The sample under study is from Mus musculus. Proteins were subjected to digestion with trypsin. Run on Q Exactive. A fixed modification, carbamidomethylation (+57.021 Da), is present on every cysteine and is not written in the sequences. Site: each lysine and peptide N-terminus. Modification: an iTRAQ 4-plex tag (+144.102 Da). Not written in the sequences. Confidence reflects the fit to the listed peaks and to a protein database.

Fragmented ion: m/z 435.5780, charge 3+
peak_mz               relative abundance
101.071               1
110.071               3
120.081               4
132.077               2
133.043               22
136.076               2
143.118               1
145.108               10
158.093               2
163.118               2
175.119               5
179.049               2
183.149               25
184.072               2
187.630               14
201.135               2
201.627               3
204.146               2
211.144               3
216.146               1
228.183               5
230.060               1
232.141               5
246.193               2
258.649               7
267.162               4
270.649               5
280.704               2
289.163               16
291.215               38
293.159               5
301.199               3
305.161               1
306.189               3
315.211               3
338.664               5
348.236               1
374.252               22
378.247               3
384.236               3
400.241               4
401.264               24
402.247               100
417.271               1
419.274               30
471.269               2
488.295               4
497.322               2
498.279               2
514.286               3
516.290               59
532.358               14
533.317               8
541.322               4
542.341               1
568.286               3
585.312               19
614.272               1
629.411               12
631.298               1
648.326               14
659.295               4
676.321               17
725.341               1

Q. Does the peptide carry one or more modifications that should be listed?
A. No reportable modification.

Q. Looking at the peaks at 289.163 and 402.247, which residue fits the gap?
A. Gap: 113.084 | Match: leucine or isoleucine (L/I) | Residue mass: 113.084

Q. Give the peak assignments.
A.
291.215  y1+ +K
419.274  y2+ +Q
532.358  y3+ +I
629.411  y4+ +P
315.211  y4++
232.141  b1+ +S
289.163  b2+ +G
402.247  b3+ +I
516.290  b4+ +N
676.321  b5+ +C
401.264  y2-H2O+
201.627  y2-NH3++
384.236  b3-H2O+
498.279  b4-H2O+
659.295  b5-NH3+
204.146  a1+
374.252  a3+
488.295  a4+
648.326  a5+
183.149  PI-CO internal
211.144  PI internal
101.071  Imm-Q
133.043  Imm-C(cam)
145.108  whole tag

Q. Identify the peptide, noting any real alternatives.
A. SGINCPIQK (firm, 99%)

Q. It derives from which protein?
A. NPC intracellular cholesterol transporter 2 (Npc2, Q9Z0J0), residues 95 to 103.

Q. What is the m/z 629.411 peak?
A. Peak at m/z 629.411, assigned y4+: the last 4 residues (PIQK), charge 1+.